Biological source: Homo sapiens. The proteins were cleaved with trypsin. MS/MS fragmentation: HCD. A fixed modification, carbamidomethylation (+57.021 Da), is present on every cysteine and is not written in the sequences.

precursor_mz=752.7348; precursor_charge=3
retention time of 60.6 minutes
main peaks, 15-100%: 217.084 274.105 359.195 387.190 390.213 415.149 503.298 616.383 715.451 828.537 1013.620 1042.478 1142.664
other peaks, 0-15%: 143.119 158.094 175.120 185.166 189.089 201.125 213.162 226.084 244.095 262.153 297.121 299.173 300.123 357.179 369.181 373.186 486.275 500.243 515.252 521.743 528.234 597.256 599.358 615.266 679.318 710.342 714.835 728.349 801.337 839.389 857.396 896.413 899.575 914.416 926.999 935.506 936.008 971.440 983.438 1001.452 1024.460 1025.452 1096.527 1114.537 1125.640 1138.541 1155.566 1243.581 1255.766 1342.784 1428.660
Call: SEGLPSDDLSIENALVILQSR
Probability: 99%
Mods: none
Precursor error: +8.0 ppm
Intensity explained: 87%
Backbone bonds with an ion: 16 of 20
Taxon: Homo sapiens
Order not fixed by the main ion series: S1-E2, P5-D8
Interpreted peaks: y1 (175.12), y2 (262.15), y3 (390.21), y4 (503.30), y5 (616.38), y6 (715.45), y7 (828.54), y8 (899.58), y9 (1013.62), y10 (1142.66), y12 (1342.78), y17++ (935.51), b2 (217.08), b3 (274.11), b4 (387.19), b8 (801.34), b9 (914.42), b10 (1001.45), b11 (1114.54), b12 (1243.58), b14 (1428.66), y1-NH3 (158.09), y3-NH3 (373.19), y4-NH3 (486.28), y5-NH3 (599.36), y10-NH3 (1125.64), y17-NH3++ (927.00), b4-H2O (369.18), b9-H2O (896.41), b10-H2O (983.44), b11-H2O (1096.53), a2 (189.09), a4 (359.20), LV-CO internal (185.17), LS internal (201.13), LV internal (213.16), EN-H2O internal (226.08), EN internal (244.10), NAL internal (299.17), PSD internal (300.12), IEN internal (357.18), PSDD internal (415.15), PSDDL internal (528.23), PSDDLS internal (615.27), y17++ M+1 (936.01)